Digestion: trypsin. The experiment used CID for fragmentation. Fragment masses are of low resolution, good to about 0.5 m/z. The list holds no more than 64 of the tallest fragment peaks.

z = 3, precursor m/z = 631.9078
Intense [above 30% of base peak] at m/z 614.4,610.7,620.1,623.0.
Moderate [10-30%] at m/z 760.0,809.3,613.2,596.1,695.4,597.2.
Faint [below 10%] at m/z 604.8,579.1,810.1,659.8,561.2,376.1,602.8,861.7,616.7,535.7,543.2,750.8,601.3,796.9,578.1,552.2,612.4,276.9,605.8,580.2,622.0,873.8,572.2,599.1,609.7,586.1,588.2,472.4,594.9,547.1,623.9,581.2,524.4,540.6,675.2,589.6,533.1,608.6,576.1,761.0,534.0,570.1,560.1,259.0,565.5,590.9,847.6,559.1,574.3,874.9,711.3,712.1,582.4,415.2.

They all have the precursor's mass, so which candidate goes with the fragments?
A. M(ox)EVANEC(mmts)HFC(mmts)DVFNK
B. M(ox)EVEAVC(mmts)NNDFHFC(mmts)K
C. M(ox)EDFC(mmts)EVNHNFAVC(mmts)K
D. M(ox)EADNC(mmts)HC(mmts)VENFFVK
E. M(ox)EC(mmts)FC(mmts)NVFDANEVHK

Option B: M(ox)EVEAVC(mmts)NNDFHFC(mmts)K.

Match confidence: near certain
Peak labels: y9++ at 610.7 | y12++ at 760.0 | y13++ at 809.3 | y11++ at 695.4 | b3+ at 376.1 | b6+ at 675.2